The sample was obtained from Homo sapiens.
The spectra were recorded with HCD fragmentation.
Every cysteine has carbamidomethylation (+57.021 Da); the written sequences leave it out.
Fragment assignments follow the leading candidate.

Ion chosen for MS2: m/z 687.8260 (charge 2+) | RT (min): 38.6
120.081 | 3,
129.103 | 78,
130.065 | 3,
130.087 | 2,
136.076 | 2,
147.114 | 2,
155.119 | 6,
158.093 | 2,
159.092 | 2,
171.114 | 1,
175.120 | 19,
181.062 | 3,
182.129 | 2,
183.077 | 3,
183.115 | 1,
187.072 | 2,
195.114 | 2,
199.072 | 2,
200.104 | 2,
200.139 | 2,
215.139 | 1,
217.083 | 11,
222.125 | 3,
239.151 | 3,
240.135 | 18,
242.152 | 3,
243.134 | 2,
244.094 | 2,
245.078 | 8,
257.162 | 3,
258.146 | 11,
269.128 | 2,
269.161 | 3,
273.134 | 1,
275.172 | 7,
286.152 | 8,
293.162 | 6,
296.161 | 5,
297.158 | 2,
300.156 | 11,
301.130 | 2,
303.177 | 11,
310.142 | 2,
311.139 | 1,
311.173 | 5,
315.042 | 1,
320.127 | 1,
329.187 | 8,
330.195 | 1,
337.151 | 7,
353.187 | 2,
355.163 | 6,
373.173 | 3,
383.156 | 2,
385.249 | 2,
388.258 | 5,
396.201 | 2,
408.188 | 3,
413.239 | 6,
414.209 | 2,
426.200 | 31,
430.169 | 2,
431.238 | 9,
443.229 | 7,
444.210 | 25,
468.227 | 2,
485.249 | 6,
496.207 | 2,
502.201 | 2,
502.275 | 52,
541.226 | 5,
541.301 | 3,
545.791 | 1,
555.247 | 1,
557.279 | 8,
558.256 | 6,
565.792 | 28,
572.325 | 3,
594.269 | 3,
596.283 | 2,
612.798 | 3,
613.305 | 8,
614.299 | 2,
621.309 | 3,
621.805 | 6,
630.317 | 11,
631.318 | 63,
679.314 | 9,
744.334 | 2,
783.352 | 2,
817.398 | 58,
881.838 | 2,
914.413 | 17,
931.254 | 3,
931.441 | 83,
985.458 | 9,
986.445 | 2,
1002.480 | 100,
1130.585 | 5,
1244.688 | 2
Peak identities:
- y1+, 175.12
- y2+, 303.18
- y3+, 431.24
- y4+, 502.28
- y5+, 631.32
- y6+, 817.40
- y7+, 931.44
- y8+, 1002.48
- y9+, 1130.59
- y9++, 565.79
- y10++, 630.32
- b2+, 245.08
- b3+, 373.17
- b4+, 444.21
- b5+, 558.26
- b6+, 744.33
- y1-NH3+, 158.09
- y2-NH3+, 286.15
- y3-NH3+, 414.21
- y4-NH3+, 485.25
- y5-H2O+, 613.31
- y7-NH3+, 914.41
- y8-NH3+, 985.46
- y9-NH3++, 557.28
- y10-H2O++, 621.31
- y10-NH3++, 621.81
- b3-H2O+, 355.16
- b4-H2O+, 426.20
- b5-NH3+, 541.23
- a2+, 217.08
- p-NH3++, 679.31
- AQ internal, 200.10
- KA internal, 200.14
- EK-H2O internal, 240.14
- EK internal, 258.15
- NW-CO internal, 273.13
- NW internal, 301.13
- EKAN internal, 443.23
- immonium W, 159.09
Possible identities:
#1 DEKANWEAQQR [99%]
Modifications: none
Molecular formula: C57H87N19O21
Theoretical neutral mass: 1373.6324 Da
Share of listed intensity explained: 73%
Backbone bonds with an ion: 10 of 10
From protein: Septin-7 (SEPTIN7, Q16181)
Protein positions: 406-416
Organism: Homo sapiens
Order not shown by the fragments: none